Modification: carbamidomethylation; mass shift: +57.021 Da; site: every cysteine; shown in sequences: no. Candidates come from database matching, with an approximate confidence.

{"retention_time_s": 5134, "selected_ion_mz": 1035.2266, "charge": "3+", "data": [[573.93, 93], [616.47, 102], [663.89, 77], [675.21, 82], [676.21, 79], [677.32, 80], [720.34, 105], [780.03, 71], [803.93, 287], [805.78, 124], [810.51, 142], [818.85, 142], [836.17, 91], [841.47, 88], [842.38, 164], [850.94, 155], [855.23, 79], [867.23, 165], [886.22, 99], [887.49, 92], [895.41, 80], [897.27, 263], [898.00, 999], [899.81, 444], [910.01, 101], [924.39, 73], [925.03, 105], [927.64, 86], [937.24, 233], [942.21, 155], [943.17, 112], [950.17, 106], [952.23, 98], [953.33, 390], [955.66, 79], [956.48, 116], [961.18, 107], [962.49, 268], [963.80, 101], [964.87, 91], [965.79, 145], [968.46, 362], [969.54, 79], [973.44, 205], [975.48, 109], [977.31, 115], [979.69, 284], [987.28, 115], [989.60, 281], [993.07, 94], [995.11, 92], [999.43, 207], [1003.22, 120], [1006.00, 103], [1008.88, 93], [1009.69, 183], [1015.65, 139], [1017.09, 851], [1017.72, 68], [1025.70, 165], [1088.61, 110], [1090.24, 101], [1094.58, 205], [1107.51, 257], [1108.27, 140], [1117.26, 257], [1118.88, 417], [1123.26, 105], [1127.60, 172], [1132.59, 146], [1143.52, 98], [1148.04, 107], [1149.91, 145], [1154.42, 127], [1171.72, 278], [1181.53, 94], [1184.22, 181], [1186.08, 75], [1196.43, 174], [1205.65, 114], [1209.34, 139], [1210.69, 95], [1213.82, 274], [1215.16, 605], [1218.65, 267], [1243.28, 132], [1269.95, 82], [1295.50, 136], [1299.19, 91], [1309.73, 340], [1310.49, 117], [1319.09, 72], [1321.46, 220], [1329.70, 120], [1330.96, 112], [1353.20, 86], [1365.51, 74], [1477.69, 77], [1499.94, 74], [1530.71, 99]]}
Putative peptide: AFLLMVSQYQQPQENEVAVLLKPISEK at M+1
Conf.: 0.55
Also possible: AFLLMVSQYQQPQ[+0.9840]ENEVAVLLKPISEK, probability 0.15; AFLLMVSQYQQPQEN[+0.9840]EVAVLLKPISEK, probability 0.05
Fragment annotation, taking the likeliest candidate: 927.64: y8 | 720.34: y13 2+ | 1025.70: y18 2+ | 1329.70: y23 2+ | 1181.53: b10 | 1309.73: b11 | 1088.61: b19 2+

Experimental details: Enzymatic digestion was performed using trypsin. Fragmentation = CID. Fragments were measured at unit resolution, so match them within 0.5 m/z.